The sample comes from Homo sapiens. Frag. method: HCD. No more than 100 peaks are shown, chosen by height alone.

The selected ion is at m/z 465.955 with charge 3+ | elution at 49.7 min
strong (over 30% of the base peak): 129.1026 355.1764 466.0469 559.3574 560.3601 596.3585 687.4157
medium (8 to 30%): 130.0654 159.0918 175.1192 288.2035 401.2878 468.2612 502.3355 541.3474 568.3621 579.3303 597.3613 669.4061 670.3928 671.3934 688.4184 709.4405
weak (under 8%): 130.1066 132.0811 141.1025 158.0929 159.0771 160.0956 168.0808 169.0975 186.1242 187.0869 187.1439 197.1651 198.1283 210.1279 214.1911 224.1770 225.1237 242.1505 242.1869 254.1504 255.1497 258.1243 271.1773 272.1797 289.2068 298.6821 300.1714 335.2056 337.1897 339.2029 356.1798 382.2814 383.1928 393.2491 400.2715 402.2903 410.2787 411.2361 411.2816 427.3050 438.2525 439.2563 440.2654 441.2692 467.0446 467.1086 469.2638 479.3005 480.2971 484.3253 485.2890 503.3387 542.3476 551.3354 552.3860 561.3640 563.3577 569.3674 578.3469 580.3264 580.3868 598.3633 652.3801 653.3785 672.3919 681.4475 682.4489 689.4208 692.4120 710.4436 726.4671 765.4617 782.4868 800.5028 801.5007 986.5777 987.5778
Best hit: KIPAWLQGTLLR (confident)
Elemental formula: C66H110N18O15 | Share of listed intensity explained: 78% | Backbone bonds with an ion: 9 of 11 | Taxon: Homo sapiens
Interpreted peaks: 141.10 internal PA-CO, 158.09 y1-NH3, 159.08 internal GT, 159.09 imm. W, 160.10 imm. W isotope, 169.10 internal PA, 175.12 y1, 214.19 a2, 224.18 b2-H2O, 242.15 internal LQ, 242.19 b2, 258.12 internal AW, 271.18 y2-NH3, 288.20 y2, 289.21 y2 isotope, 298.68 b5 2+, 300.17 internal WL, 335.21 y6-H2O 2+, 355.18 internal PAW, 356.18 internal PAW isotope, 382.28 a4, 393.25 b4-NH3, 401.29 y3, 402.29 y3 isotope, 410.28 b4, 411.28 b4 isotope, 468.26 internal IPAW, 469.26 internal IPAW isotope, 484.33 y4-H2O, 502.34 y4, 503.34 y4 isotope, 541.35 y5-H2O, 542.35 y5-H2O isotope, 559.36 y5, 560.36 y5 isotope, 561.36 y5 2nd isotope, 568.36 a5, 569.37 a5 isotope, 578.35 b5-H2O, 579.33 b5-NH3, 596.36 b5, 597.36 b5 isotope, 598.36 b5 2nd isotope, 669.41 y6-H2O, 670.39 y6-NH3, 671.39 y6-NH3 isotope, 672.39 y6-NH3 2nd isotope, 681.45 a6, 682.45 a6 isotope, 687.42 y6, 688.42 y6 isotope, 689.42 y6 2nd isotope, 692.41 b6-NH3, 709.44 b6, 710.44 b6 isotope, 782.49 y7-H2O, 800.50 y7, 801.50 y7 isotope, 986.58 y8, 987.58 y8 isotope